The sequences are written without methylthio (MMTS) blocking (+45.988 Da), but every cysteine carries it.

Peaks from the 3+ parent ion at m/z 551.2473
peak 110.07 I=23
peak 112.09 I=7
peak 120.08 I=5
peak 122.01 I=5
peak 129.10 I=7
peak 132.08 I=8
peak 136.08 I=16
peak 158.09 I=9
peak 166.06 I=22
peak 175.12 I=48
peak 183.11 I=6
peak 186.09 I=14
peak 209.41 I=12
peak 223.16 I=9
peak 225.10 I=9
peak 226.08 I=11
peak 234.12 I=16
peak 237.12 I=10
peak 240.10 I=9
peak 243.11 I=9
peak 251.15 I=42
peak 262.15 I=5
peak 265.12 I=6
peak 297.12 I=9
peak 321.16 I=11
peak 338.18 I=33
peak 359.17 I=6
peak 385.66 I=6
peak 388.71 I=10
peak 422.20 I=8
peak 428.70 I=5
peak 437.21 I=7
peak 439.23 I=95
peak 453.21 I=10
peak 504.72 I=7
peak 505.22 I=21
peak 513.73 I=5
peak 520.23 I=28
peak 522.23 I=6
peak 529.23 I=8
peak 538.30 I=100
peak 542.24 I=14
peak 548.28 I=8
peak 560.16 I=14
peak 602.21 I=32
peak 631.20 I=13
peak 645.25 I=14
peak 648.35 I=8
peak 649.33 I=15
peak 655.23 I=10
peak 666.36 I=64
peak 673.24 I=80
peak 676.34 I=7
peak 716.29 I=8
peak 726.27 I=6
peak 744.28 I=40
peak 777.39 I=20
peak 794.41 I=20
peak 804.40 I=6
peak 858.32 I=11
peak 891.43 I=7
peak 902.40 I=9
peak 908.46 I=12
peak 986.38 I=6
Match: IHSDCAANQQVTYR (prob. 0.99)
PTMs: only the fixed ones
Chemical formula: C67H106N22O23S2
Matched intensity: 74%
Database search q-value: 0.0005
Protein match: Desmoglein-1 (DSG1, Q02413)
Protein positions: 73-86
Taxon: Homo sapiens
Residues the ladder does not order: I1-H2, T12-Y13
Fragment ions: 110.07 is Imm-H, 112.09 is Imm-R-NH3, 136.08 is Imm-Y, 158.09 is y1-NH3, 175.12 is y1, 186.09 is int AN, 223.16 is a2, 225.10 is int HS, 237.12 is int TY-CO, 243.11 is int NQ, 251.15 is b2, 265.12 is int TY, 321.16 is y2-NH3, 338.18 is b3, 388.71 is y6-H2O(2+), 422.20 is y3-NH3, 439.23 is y3, 453.21 is b4, 538.30 is y4, 602.21 is b5, 645.25 is a6, 648.35 is y5-H2O, 649.33 is y5-NH3, 655.23 is b6-H2O, 666.36 is y5, 673.24 is b6, 716.29 is a7, 726.27 is b7-H2O, 744.28 is b7, 777.39 is y6-NH3, 794.41 is y6, 858.32 is b8, 891.43 is y7-NH3, 908.46 is y7, 986.38 is b9

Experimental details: Species listed for the study: Caenorhabditis elegans and Homo sapiens. Recorded for this sample: strain: HEK293; material: cells; genotype: HA::AdipoR2 stable expression; extract: anti-HA immunoprecipitate; method: Q Exactive HF, HCD. The protein sample was treated with trypsin for digestion. Ion dissociation was performed by HCD.